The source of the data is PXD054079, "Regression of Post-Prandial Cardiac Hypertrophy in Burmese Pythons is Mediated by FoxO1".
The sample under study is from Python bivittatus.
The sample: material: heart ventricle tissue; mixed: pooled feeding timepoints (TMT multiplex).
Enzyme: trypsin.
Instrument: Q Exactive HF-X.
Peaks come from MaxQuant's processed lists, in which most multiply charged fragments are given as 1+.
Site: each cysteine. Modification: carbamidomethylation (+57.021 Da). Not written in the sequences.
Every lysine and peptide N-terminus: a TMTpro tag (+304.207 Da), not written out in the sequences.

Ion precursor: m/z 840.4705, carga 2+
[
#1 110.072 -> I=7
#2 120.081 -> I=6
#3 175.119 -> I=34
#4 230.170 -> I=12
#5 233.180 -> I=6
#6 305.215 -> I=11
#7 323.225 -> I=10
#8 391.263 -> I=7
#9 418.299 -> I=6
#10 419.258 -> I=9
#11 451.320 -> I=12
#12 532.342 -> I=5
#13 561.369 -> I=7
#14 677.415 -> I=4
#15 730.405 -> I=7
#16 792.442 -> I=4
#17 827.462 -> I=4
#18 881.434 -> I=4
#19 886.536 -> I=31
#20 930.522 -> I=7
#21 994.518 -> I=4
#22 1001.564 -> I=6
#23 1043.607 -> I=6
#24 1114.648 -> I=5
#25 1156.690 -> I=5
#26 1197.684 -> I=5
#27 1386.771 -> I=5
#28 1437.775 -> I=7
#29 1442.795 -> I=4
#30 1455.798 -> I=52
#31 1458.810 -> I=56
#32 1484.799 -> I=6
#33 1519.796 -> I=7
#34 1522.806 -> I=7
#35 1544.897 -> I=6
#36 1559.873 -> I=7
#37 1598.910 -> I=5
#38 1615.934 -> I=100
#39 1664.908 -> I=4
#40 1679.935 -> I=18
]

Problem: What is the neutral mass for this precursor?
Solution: Neutral mass: 1678.926 Da; formula: (m/z − 1.00728) × 2.

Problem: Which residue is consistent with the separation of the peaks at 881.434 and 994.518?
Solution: Gap: 113.084 | Match: leucine or isoleucine (L/I) | Residue mass: 113.084

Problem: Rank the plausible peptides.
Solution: NM[Oxidation]IDSLLLVADR
Estimated probability: 99%

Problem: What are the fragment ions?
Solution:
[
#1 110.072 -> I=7 [unknown]
#2 120.081 -> I=6 [unknown]
#3 175.119 -> I=34 [y1]
#4 230.170 -> I=12 [unknown]
#5 233.180 -> I=6 [unknown]
#6 305.215 -> I=11 [tag ion]
#7 323.225 -> I=10 [unknown]
#8 391.263 -> I=7 [a1]
#9 418.299 -> I=6 [unknown]
#10 419.258 -> I=9 [b1]
#11 451.320 -> I=12 [unknown]
#12 532.342 -> I=5 [unknown]
#13 561.369 -> I=7 [unknown]
#14 677.415 -> I=4 [unknown]
#15 730.405 -> I=7 [b4-CH4SO]
#16 792.442 -> I=4 [unknown]
#17 827.462 -> I=4 [unknown]
#18 881.434 -> I=4 [b5]
#19 886.536 -> I=31 [y8]
#20 930.522 -> I=7 [b6-CH4SO]
#21 994.518 -> I=4 [b6]
#22 1001.564 -> I=6 [y9]
#23 1043.607 -> I=6 [b7-CH4SO]
#24 1114.648 -> I=5 [y10]
#25 1156.690 -> I=5 [b8-CH4SO]
#26 1197.684 -> I=5 [y11-CH4SO]
#27 1386.771 -> I=5 [unknown]
#28 1437.775 -> I=7 [unknown]
#29 1442.795 -> I=4 [unknown]
#30 1455.798 -> I=52 [unknown]
#31 1458.810 -> I=56 [unknown]
#32 1484.799 -> I=6 [unknown]
#33 1519.796 -> I=7 [unknown]
#34 1522.806 -> I=7 [unknown]
#35 1544.897 -> I=6 [unknown]
#36 1559.873 -> I=7 [unknown]
#37 1598.910 -> I=5 [unknown]
#38 1615.934 -> I=100 [unknown]
#39 1664.908 -> I=4 [unknown]
#40 1679.935 -> I=18 [p]
]

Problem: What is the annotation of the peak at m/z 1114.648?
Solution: m/z 1114.648 is due to y10, that is, the last 10 residues (IDSLLLVADR), charge 1+.